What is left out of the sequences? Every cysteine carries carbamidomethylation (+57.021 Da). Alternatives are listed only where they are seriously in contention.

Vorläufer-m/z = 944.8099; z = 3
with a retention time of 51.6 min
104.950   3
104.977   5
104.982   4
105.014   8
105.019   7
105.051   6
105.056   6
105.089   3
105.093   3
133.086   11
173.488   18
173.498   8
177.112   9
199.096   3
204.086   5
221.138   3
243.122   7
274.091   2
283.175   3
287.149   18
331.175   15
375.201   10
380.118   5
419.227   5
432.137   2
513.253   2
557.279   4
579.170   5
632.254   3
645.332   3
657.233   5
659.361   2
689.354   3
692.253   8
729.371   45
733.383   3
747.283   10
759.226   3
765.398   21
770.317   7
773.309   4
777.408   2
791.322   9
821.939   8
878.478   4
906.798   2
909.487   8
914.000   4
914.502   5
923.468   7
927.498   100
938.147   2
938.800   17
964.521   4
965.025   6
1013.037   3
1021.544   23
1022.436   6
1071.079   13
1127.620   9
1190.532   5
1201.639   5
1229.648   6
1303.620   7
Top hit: N[Deamidated]GDSGM[Oxidation]LVNTALLPDAANSNITSIGGKGK
P(correct): 85%
Other possibilities: none
Modified residues: deamidation on N1 and oxidation on M6; Calculated monoisotopic mass: 2831.3971 Da; Residues whose order the peaks leave open: N1-S4, P14-D15, A16-K29
Labelled peaks:
mz,ion
432.14,b5
579.17,b6
659.36,y14^2+
692.25,b7
765.40,y16^2+
773.31,b8-H2O
791.32,b8
821.94,y17^2+
878.48,y18^2+
914.00,y19^2+
914.50,y19^2+ M+1
923.47,precursor-CH4SO^3+
938.80,precursor-H2O^3+
964.52,y20^2+
965.03,y20^2+ M+1
1013.04,y21-NH3^2+
1021.54,y21^2+
1071.08,y22^2+
1127.62,y23^2+
1190.53,b12
1229.65,y25^2+
1303.62,b13

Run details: Proteolysis was carried out with trypsin. Peptides were fragmented with HCD and the spectra were recorded on Orbitrap Fusion.